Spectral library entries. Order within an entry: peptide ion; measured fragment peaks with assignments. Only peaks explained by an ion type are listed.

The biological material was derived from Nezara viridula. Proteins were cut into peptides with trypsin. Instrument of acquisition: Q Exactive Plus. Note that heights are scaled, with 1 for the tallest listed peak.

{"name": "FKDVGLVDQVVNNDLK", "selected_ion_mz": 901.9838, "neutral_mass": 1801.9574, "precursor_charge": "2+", "mz": [129.102,130.086,147.112,259.143,260.196,272.124,276.170,343.159,343.197,344.118,373.186,375.225,385.207,391.197,442.229,462.270,489.270,490.266,547.287,586.282,603.309,632.374,660.371,702.379,731.442,759.438,801.449,828.453,874.463,892.973,893.478,912.474,929.504,1002.521,1027.503,1044.532,1101.601,1143.600,1200.662,1256.682,1313.704,1412.765,1527.797,1543.773], "h": [1.00,0.09,0.13,0.04,0.34,0.17,0.41,0.04,0.04,0.09,0.08,0.07,0.13,0.47,0.04,0.15,0.13,0.35,0.09,0.07,0.37,0.08,0.32,0.37,0.07,0.29,0.17,0.13,0.17,0.09,0.20,0.11,0.28,0.09,0.08,0.64,0.16,0.57,0.14,0.21,0.95,0.29,0.57,0.17], "ion": ["y1-H2O","y1-NH3","y1","b2-NH3","y2","int(DVG)","b2","int(VDQ)","int(KDV)","int(NND)","b3-H2O","y3","int(DVGL)","b3","int(VDQV)","a4","y4","b4","b5","y5-NH3","y5","a6","b6","y6","a7","b7","y7","y15++","b8","precursor-H2O++","precursor-NH3++","y8-NH3","y8","b9","y9-NH3","y9","b10","y10","b11","y11","y12","y13","y14","b14"]}
Confidence in the match: confident

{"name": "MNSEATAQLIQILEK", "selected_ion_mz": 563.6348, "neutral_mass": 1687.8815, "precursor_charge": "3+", "mz": [129.102,147.113,246.091,258.144,276.154,355.234,483.802,502.322,616.240,630.380,743.465,833.343,856.543], "h": [0.21,0.18,0.17,0.19,0.17,0.22,0.26,0.34,0.19,0.74,1.00,0.19,0.21], "ion": ["y1-H2O","y1","b2","y2-H2O","y2","int(QLI)","y8-H2O++","y4","b6-H2O","y5","y6","b8","y7"]}
Confidence in the match: confident